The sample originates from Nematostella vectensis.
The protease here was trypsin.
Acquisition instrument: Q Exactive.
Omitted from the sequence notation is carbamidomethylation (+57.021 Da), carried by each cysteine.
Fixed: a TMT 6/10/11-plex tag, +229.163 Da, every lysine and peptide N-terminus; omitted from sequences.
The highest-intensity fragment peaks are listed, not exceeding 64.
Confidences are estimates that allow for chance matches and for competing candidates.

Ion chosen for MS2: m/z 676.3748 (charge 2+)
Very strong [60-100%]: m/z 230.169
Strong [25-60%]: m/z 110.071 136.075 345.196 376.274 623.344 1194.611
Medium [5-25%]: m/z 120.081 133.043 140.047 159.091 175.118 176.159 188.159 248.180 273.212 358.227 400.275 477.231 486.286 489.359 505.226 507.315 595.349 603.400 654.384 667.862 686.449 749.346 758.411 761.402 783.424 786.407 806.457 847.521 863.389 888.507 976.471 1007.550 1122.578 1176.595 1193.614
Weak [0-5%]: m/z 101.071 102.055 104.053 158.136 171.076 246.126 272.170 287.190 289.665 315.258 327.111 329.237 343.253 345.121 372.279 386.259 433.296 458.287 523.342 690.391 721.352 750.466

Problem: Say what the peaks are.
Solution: 376.274 (y1 +K), 489.359 (y2 +L), 603.400 (y3 +N), 750.466 (y4 +F), 847.521 (y5 +P), 1007.550 (y6 +C), 345.196 (b1 +D), 505.226 (b2 +C), 749.346 (b4 +PF), 863.389 (b5 +N), 976.471 (b6 +L), 477.231 (a2), 721.352 (a4), 667.862 (prec-NH3^2+), 120.081 (imm F), 133.043 (imm C(cam)), 230.169 (tag ion)

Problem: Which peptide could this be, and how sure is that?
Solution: DCPFNLK
Confidence: confident
Close rivals: -

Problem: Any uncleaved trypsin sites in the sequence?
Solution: The peptide contains none.

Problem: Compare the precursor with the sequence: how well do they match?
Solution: Since the calculated m/z is 676.3759, the error works out to -1.6 ppm.

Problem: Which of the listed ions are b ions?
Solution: b1, b2, b4, b5 and b6.

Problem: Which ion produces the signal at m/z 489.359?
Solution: The annotation at m/z 489.359 is y2, which stands for the last 2 residues (LK), charge 1+.